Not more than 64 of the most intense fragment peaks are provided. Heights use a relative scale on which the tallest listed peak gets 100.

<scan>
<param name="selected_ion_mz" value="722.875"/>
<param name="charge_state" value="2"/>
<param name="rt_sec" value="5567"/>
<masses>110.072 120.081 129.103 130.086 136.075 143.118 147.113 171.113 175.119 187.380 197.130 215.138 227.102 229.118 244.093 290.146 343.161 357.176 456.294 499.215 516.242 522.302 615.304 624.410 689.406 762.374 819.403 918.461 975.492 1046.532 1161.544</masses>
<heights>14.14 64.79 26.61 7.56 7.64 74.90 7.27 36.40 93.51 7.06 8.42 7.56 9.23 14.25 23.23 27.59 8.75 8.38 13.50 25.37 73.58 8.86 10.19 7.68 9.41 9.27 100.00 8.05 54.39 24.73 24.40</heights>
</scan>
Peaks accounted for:
y1	175.12
y2	290.15
y4	516.24
y5	615.30
y6	762.37
y7	819.40
y8	918.46
y9	975.49
y10	1046.53
y11	1161.54
b2	171.11
y4-NH3	499.22
a2	143.12
VP internal	197.13
PE internal	227.10
LD internal	229.12
DAG internal	244.09
DAGV internal	343.16
LDAG internal	357.18
Imm-F	120.08
Interpretation: GILDAGVGFVPEDR
Chance of being right: 85%
Could also be: none
Share of listed intensity explained: 86% | Bonds covered: 11 of 13 | Measured neutral mass: 1443.735 Da | Order not shown by the fragments: G1-I2, P11-E12

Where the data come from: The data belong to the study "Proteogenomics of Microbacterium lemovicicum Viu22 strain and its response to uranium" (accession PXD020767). The specimen is from Microbacterium sp. LEw-1055. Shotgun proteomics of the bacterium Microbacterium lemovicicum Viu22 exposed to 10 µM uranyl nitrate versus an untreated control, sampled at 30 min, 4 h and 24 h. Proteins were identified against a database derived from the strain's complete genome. The sample was digested using trypsin. Instrument = Q Exactive HF.